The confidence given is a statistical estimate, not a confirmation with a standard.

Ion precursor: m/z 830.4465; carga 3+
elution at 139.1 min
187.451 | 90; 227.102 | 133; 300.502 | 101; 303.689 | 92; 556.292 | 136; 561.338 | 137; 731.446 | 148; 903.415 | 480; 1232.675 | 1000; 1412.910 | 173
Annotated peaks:
- y_5, 561.338
- y_7, 731.446
- y_11, 1232.675
- b_7, 903.415
- int(PE), 227.102
Best candidate: QEIFQEQLAAVPEFQGLGPLFK
Est. probability: 0.60
Precursor neutral mass: 2488.318 Da

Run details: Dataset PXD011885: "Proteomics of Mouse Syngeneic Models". organism=Mus musculus. For digestion, trypsin was used. The mass spectrometer used was Q Exactive, with HCD as the fragmentation method.